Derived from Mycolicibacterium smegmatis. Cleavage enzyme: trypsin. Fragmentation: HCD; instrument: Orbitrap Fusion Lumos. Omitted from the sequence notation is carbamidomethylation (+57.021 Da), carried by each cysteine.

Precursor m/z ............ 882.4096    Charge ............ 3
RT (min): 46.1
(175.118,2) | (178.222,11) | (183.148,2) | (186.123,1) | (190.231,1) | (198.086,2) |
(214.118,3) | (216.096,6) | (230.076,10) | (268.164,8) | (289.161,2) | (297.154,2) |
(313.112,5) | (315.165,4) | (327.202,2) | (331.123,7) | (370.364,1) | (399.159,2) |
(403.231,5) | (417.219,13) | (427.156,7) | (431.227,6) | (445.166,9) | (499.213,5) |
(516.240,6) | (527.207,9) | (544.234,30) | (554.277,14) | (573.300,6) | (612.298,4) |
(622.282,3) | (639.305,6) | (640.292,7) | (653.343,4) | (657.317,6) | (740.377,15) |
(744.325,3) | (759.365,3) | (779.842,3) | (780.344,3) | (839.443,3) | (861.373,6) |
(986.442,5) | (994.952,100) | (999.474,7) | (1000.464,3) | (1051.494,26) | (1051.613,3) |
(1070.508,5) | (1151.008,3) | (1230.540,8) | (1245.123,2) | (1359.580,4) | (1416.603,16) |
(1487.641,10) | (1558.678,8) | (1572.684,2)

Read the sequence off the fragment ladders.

The precursor, m/z 882.4096 with charge state 3+, has neutral mass 2644.207 Da.

y series, read from the C-terminus, beginning at water plus a proton (19.018):
y1 175.118: +156.100 = R
y2 289.161: +114.043 = N
y? 417.219: +128.058 = a mass that would fit Q, or A + G
y? 554.277: +137.058 = H
y? 653.343: +99.066 = V
y? 740.377: +87.034 = S
y? 839.443: +99.066 = V
y? 999.474: +160.031 = C(+57.02)
y? 1070.508: +71.034 = A
y? 1230.540: +160.032 = C(+57.02)
y? 1359.580: +129.040 = E
y? 1416.603: +57.023 = G
y? 1487.641: +71.038 = A
y? 1558.678: +71.037 = A
What is left from the last y ion to MH+: 1086.54 = a gap, left open

Reading the b ions from the N-terminus, with a proton (1.007) as the start:
b2 230.076: +229.069 = a mass that would fit D + N
b3 331.123: +101.047 = T
b4 445.166: +114.043 = N
b5 544.234: +99.068 = V
b6 657.317: +113.083 = L/I

The complement of y 1558.678 lies 430.23 from b 657.317: a gap, left open

Reading, N- to C-terminus: [229.069 Da]TNVL[430.23 Da]AAGECACVSVH[128.058 Da]NR (unresolved stretches are given as masses). Any L could be I.

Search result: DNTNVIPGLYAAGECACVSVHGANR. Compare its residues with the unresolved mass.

Gap 229.069 -> DN (229.070)
Gap 430.23 -> PGLY (430.222)
Gap 128.058 -> GA (128.059)
Its calculated mass is 2644.212 Da, and the precursor gives 2644.207.

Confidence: 0.99
Interpreted peaks: 175.12 [y(1)], 186.12 [internal NV-CO], 198.09 [internal NT-H2O], 214.12 [internal NV], 216.10 [internal NT], 230.08 [b(2)], 268.16 [internal IPG], 289.16 [y(2)], 297.15 [internal TNV-H2O], 313.11 [b(3)-H2O], 315.17 [internal TNV], 327.20 [internal NVI], 331.12 [b(3)], 417.22 [y(4)], 427.16 [b(4)-H2O], 431.23 [internal PGLY], 445.17 [b(4)], 516.24 [a(5)], 527.21 [b(5)-NH3], 544.23 [b(5)], 554.28 [y(5)], 573.30 [internal PGLYAA], 639.31 [b(6)-H2O], 640.29 [b(6)-NH3], 653.34 [y(6)], 657.32 [b(6)], 740.38 [y(7)], 744.33 [y(14) 2+], 779.84 [y(15) 2+], 780.34 [y(15) 2+ M+1], 839.44 [y(8)], 861.37 [y(16) 2+], 986.44 [y(19)-NH3 2+], 994.95 [y(19) 2+], 999.47 [y(9)], 1051.49 [y(20) 2+], 1070.51 [y(10)], 1230.54 [y(11)], 1359.58 [y(12)], 1416.60 [y(13)], 1487.64 [y(14)], 1558.68 [y(15)]